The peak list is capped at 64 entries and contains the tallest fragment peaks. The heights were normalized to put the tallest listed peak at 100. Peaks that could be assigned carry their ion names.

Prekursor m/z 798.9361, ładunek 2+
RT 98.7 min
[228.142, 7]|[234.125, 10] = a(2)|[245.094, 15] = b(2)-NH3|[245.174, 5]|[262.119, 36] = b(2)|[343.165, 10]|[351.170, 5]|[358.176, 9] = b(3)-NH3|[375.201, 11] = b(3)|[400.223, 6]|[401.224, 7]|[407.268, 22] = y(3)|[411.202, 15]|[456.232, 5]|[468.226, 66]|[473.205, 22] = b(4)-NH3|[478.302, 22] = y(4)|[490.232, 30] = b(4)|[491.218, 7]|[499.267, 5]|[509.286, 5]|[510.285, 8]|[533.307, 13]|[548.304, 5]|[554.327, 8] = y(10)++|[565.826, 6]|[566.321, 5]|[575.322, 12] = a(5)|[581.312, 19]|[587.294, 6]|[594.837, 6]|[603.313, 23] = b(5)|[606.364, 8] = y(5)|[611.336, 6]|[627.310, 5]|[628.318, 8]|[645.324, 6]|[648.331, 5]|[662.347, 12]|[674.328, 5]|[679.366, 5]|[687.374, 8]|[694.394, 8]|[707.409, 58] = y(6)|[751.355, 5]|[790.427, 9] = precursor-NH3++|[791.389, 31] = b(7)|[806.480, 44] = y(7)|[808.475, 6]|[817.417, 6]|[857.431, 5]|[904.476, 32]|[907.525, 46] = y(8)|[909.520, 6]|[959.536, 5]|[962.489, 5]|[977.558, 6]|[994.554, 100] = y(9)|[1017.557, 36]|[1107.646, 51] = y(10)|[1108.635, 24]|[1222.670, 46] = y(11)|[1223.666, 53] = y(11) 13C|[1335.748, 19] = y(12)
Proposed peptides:
  FNLDLSTVTQAFLK | 0.99
Modifications: none | Precursor error: +1.1 ppm | Share of listed intensity explained: 62% | Backbone bonds with an ion: 10 of 13 | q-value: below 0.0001 | Organism: Homo sapiens | Residues whose order the peaks leave open: F1-N2, F12-K14

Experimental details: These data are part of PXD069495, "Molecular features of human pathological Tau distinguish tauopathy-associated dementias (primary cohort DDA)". Sample species: Homo sapiens. Experimental condition: material: cerebral cortex; clinical group: chronic traumatic encephalopathy; extract: sarkosyl-insoluble fraction. Protease for the digest: trypsin. The data come from timsTOF Pro.